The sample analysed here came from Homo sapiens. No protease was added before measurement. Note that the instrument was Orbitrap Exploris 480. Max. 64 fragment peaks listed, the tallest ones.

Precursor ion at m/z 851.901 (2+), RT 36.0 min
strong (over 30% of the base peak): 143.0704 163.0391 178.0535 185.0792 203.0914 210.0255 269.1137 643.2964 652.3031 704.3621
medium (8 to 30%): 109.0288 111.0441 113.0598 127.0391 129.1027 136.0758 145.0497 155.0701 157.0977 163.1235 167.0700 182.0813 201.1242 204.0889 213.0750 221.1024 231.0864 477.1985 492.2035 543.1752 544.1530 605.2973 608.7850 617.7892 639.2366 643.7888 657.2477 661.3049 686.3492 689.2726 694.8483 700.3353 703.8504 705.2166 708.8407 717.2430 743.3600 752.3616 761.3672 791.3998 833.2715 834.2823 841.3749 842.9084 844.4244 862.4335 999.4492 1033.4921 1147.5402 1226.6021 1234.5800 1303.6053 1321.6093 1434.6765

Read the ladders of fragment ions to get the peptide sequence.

The neutral mass is 1701.787 Da for the 2+ precursor at m/z 851.901.

y fragments, read from the C-terminus, starting with one water and one proton (19.018):
y1 182.0813: +163.0635 = Y
y2 269.1137: +87.0324 = S
y? 841.3749: +572.2612 = residues left unassigned
y? 999.4492: +158.0743 = possibly A + S, or G + T (order not shown)
y? 1226.6021: +227.1529 = possibly A + R, or K + V (order not shown)
Between the last y ion and the whole peptide (MH+): 476.19 = residues left unassigned

b series, read from the N-terminus, beginning at a proton (1.007):
b? 477.1985: +476.1912 = residues left unassigned
b? 605.2973: +128.0988 = K
b? 704.3621: +99.0648 = V
b? 791.3998: +87.0377 = S
b? 862.4335: +71.0337 = A
b? 1033.4921: +171.0586 = possibly G + N (order not shown)
b? 1147.5402: +114.0481 = perhaps N, or G + G
b? 1234.5800: +87.0398 = S
b? 1321.6093: +87.0293 = S
b? 1434.6765: +113.0672 = L/I
What remains between the final b ion and the whole peptide (MH+, less water)? 250.11 = possibly S + Y (order not shown)

These steps get as far as [gap 476.1912]KVSA[gap 171.0586][gap 114.0481]SSLSY, leaving the gaps open. L = Leu or Ile.

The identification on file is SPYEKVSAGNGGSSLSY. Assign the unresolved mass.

The gap of 476.1912 is SPYE, calculated 476.191.
The gap of 171.0586 is GN, calculated 171.064.
The gap of 114.0481 is GG, calculated 114.043.
Total: 1701.785 Da calculated, 1701.787 Da from the precursor.

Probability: 0.99
Ion assignments: 182.0813 -> y1, 269.1137 -> y2, 841.3749 -> y9, 999.4492 -> y11, 1226.6021 -> y13, 477.1985 -> b4, 605.2973 -> b5, 704.3621 -> b6, 791.3998 -> b7, 862.4335 -> b8, 1033.4921 -> b10, 1147.5402 -> b12, 1234.5800 -> b13, 617.7892 -> b13^2+, 1321.6093 -> b14, 661.3049 -> b14^2+, 1434.6765 -> b15, 761.3672 -> b16^2+, 652.3031 -> y7-H2O, 686.3492 -> b6-H2O, 844.4244 -> b8-H2O, 608.7850 -> b13-H2O^2+, 1303.6053 -> b14-H2O, 708.8407 -> b15-H2O^2+, 752.3616 -> b16-H2O^2+, 157.0977 -> a2, 842.9084 -> prec-H2O^2+, 201.1242 -> int SL, 136.0758 -> immonium Y